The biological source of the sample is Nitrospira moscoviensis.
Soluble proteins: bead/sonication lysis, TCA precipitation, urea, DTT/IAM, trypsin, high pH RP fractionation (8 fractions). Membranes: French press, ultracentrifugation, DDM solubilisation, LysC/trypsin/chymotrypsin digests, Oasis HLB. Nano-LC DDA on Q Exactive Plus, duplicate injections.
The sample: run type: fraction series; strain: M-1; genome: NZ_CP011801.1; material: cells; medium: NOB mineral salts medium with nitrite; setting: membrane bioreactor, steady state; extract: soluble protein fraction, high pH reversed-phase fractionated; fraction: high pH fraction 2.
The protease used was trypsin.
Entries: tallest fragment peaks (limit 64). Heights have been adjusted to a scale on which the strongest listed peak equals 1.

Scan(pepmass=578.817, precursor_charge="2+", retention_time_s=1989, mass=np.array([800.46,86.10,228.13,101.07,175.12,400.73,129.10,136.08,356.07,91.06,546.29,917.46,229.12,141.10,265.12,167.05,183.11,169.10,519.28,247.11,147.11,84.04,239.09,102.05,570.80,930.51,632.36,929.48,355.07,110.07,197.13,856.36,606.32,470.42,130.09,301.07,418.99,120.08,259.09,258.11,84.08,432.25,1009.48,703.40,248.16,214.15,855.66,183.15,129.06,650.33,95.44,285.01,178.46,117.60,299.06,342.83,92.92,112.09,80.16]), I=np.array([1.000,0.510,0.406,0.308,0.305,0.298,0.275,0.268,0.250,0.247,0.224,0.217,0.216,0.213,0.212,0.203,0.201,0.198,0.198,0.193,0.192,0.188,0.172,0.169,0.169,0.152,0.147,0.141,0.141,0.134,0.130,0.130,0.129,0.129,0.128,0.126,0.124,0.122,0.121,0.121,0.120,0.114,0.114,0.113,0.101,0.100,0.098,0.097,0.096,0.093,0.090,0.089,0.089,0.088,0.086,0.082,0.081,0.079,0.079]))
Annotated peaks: 175.12 -> y1, 432.25 -> y4, 519.28 -> y5, 632.36 -> y6, 703.40 -> y7, 800.46 -> y8, 400.73 -> y8^2, 129.06 -> b2, 228.13 -> b3, 101.07 -> a2, 84.04 -> immonium E-H2O, 86.10 -> immonium L/I, 102.05 -> immonium E, 112.09 -> immonium R-NH3
Candidates, best first:
- GAVEPALSGTVR	very high
Modifications: none
Molecular formula: C49H85N15O17
Theoretical neutral mass: 1155.6248 Da
Matched intensity: 37%
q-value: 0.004
Taxon: Nitrospira moscoviensis
Peptide ends: one end was not made by the enzyme
Order not fixed by the main ion series: G1-A2, G9-V11